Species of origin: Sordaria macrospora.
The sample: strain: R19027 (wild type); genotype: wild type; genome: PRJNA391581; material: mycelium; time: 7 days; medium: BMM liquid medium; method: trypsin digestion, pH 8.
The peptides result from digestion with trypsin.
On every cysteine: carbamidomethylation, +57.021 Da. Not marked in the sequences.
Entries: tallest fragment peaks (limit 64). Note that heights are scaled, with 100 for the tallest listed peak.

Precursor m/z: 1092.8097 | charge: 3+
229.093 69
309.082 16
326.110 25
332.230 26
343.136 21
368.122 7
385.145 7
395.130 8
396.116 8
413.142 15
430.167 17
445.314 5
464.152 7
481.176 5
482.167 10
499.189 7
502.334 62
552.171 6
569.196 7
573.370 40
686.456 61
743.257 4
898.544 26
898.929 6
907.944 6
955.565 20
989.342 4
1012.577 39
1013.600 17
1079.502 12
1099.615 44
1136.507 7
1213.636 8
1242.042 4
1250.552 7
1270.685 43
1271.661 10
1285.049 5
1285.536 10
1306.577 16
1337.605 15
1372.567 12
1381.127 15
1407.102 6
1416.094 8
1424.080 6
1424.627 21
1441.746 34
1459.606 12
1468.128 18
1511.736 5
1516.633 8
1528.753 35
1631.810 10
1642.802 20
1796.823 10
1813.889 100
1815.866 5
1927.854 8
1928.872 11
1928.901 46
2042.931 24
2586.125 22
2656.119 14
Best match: NNNSSSSSNNNNNN(deam)GNNSGNGNSGGPDLAGLGKK (tentative); NNNSSSSSNNNNNNGN(deam)NSGNGNSGGPDLAGLGKK (speculative); NNNSSSSSNNNN(deam)NNGNNSGNGNSGGPDLAGLGKK (speculative); NNNSSSSSNNN(deam)NNNGNNSGNGNSGGPDLAGLGKK (speculative)
The peaks do not settle the modification site.
Annotated peaks, taking the likeliest candidate:
  229.093 b2+
  326.110 b3-NH3+
  332.230 y3+
  343.136 b3+
  413.142 b4-NH3+
  430.167 b4+
  445.314 y4+
  499.189 b5-H2O+
  502.334 y5+
  573.370 y6+
  686.456 y7+
  898.544 y9+
  898.929 y20-NH3++
  955.565 y10+
  989.342 b10-NH3+
  1012.577 y11+
  1099.615 y12+
  1213.636 y13+
  1270.685 y14+
  1285.049 y27-NH3++
  1441.746 y16+
  1511.736 y17-NH3+
  1528.753 y17+
  1642.802 y18+
  1796.823 y20-NH3+
  1813.889 y20+
  1928.901 y21+
  2042.931 y22+
  2586.125 y27+
  2656.119 y28-NH3+